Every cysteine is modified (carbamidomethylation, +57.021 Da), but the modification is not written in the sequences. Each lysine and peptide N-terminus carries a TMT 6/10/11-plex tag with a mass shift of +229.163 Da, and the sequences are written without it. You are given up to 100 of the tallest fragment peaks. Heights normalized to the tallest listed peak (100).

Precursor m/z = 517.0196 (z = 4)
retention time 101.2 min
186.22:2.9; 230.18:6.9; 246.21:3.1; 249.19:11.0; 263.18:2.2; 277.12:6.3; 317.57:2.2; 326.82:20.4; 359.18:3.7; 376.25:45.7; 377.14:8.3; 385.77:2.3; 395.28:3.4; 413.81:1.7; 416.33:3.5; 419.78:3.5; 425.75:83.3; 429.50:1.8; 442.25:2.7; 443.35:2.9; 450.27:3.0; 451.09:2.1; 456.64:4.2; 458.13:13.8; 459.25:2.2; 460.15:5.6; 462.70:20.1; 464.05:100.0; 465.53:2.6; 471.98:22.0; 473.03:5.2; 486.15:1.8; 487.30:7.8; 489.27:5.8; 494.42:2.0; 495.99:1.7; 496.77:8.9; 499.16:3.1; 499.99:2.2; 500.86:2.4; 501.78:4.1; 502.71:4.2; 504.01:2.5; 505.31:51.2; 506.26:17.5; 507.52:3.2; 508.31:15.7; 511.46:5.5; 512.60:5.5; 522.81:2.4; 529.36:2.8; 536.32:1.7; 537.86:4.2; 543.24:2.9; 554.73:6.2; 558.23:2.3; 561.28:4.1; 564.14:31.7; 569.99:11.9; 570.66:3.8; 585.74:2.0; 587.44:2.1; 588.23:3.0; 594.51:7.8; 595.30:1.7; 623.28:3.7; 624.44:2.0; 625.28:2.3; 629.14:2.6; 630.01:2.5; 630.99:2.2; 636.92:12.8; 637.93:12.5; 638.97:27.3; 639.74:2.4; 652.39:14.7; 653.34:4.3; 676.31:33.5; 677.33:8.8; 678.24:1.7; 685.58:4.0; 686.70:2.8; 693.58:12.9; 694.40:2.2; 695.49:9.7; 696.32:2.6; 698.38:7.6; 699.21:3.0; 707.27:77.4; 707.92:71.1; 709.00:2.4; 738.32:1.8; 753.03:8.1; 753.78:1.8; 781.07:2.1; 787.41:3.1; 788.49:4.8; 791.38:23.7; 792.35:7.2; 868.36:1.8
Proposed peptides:
1) ETTDDSLREHFEK - 99%
Precursor mass error: -1.8 ppm
Intensity explained: 60%
Bonds covered: 8 of 12
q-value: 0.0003
Neutral mass: 2064.049 Da
Order not shown by the fragments: S6-E9
Peak identities: 464.05 -> y9^3 | 425.75 -> y8^3 | 707.27 -> b10^2 | 505.31 -> y2 | 376.25 -> y1 | 676.31 -> b4 | 564.14 -> b12^3 | 638.97 -> b9^2 | 791.38 -> b5 | 471.98 -> b10^3 | 326.82 -> y3^2 | 506.26 -> y2 M+1 | 652.39 -> y3 | 569.99 -> y12^3 | 695.49 -> y9^2 | 677.33 -> b4 M+1 | 377.14 -> y1 M+1 | 753.03 -> y10^2 | 792.35 -> b5 M+1 | 653.34 -> y3 M+1 | 561.28 -> b3 | 442.25 -> b2-H2O

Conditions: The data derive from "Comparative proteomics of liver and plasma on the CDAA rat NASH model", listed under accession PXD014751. The specimen is from Rattus norvegicus. Digest: trypsin. The spectra come from Orbitrap Fusion Lumos, and fragmentation was by CID. The fragment scans are low resolution (about ±0.5 m/z).